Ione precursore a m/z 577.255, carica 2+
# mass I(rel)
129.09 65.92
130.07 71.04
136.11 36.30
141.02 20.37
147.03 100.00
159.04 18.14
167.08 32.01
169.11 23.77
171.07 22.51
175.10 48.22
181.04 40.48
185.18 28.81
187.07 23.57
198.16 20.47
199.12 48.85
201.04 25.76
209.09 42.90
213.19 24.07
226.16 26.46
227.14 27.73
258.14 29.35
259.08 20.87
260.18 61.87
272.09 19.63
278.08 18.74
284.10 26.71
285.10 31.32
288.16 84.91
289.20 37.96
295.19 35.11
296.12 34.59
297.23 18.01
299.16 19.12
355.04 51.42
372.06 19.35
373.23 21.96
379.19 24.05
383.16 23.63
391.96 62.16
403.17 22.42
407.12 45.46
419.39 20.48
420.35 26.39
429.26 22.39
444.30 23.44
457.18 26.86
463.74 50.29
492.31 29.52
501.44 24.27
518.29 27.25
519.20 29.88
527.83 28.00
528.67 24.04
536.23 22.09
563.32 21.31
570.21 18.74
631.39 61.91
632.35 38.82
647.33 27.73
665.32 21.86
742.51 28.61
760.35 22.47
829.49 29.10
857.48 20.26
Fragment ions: 147.03 = y1 | 260.18 = y2 | 518.29 = y4 | 631.39 = y5 | 760.35 = y6 | 857.48 = y7 | 429.26 = y7^2+ | 129.09 = y1-18 | 199.12 = b2-98
Assignment: S(+79.97)EPELEELK
Match probability: 0.99
Modified residues: phosphorylation on S1
Formula: C46H77N10O22P
Calculated monoisotopic mass: 1152.4952 Da
Explained intensity: 21%
Backbone bonds with an ion: 6 of 8
Observed mass: 1152.495 Da
Residues the ladder does not order: S1-E2

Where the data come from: Derived from Mus musculus. Instrument = Orbitrap Fusion Lumos. Fragment masses are of low resolution, good to about 0.5 m/z.